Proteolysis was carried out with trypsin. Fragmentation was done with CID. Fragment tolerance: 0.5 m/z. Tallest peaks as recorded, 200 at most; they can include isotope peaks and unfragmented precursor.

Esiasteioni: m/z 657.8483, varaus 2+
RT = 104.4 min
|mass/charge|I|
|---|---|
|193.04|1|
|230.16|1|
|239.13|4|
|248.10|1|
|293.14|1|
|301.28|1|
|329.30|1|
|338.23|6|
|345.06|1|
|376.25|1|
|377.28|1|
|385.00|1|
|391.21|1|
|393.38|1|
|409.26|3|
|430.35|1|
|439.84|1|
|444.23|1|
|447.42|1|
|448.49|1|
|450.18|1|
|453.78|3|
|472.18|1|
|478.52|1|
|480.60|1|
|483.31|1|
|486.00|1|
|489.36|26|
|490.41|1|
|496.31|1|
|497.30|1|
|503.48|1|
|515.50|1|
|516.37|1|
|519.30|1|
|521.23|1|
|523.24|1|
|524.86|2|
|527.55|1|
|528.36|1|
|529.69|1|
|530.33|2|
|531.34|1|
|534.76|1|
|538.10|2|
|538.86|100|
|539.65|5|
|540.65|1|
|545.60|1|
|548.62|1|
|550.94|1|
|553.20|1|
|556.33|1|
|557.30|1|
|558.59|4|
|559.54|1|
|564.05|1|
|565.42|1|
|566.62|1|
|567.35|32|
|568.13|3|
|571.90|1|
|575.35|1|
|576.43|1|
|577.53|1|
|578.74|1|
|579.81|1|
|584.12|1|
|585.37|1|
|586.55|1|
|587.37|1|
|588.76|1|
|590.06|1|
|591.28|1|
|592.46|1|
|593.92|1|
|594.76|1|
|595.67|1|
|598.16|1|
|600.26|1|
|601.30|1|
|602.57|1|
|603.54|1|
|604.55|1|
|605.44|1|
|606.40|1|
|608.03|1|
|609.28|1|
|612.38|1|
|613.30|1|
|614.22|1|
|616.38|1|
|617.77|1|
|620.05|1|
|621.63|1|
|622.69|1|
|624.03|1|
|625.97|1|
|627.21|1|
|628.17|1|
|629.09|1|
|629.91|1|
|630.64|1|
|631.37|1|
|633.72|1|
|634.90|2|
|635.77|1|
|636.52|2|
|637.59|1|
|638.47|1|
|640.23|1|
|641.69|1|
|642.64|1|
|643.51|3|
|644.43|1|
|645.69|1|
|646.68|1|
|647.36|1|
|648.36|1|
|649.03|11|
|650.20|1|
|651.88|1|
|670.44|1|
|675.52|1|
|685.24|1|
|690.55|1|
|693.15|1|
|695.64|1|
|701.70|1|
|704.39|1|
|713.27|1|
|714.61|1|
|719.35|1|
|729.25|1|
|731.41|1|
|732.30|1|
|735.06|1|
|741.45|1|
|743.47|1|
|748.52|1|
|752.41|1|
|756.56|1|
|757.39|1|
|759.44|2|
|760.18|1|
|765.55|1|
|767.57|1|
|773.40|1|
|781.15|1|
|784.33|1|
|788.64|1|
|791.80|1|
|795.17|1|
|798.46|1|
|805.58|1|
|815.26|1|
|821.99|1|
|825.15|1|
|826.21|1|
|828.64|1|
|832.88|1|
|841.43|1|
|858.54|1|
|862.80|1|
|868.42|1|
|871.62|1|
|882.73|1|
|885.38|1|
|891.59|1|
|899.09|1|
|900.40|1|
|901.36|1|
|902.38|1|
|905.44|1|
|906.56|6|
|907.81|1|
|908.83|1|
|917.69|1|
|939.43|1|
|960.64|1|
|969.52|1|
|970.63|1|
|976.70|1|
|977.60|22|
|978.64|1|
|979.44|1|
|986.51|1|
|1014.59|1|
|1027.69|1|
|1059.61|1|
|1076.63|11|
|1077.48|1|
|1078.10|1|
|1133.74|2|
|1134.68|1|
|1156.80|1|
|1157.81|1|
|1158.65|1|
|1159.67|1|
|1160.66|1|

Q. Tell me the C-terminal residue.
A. Y, that is, tyrosine.

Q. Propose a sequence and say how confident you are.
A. (+229.16)-VTQSNFAVGY (prob. 0.99)

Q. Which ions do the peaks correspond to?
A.
239.13: y2
338.23: y3
409.26: y4
558.59: b3
906.56: b6
977.60: b7
1076.63: b8
530.33: a3
649.03: precursor-H2O++
559.54: b3 isotope
978.64: b7 isotope
1077.48: b8 isotope

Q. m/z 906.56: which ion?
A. That peak, m/z 906.56, is b6: the first 6 residues (VTQSNF), charge 1+.

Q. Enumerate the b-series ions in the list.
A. b3, b6, b7 and b8.